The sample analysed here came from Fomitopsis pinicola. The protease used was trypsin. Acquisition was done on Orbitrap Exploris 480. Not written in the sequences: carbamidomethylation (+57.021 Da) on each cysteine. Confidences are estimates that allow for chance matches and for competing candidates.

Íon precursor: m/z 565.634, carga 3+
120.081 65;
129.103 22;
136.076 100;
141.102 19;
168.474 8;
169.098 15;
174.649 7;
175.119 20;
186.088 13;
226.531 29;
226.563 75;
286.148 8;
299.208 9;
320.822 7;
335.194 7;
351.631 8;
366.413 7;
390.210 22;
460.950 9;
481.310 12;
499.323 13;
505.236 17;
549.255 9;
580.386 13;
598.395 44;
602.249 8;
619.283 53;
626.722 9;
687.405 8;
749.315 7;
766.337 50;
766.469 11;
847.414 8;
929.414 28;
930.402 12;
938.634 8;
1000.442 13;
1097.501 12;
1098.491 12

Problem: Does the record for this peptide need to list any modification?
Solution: No, none to report.

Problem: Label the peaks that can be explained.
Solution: 120.081 = imm. F | 136.076 = imm. Y | 141.102 = b3-H2O++ | 169.098 = int PA | 175.119 = y1 | 286.148 = y2-NH3 | 299.208 = b3 | 390.210 = y3 | 481.310 = b5-H2O | 499.323 = b5 | 505.236 = y4 | 549.255 = y9++ | 580.386 = b6-H2O | 598.395 = b6 | 602.249 = y5-NH3 | 619.283 = y5 | 749.315 = y6-NH3 | 929.414 = y7 | 1000.442 = y8 | 1097.501 = y9

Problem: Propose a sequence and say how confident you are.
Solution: KAVVTVPAYFNDSQR
How sure: 0.99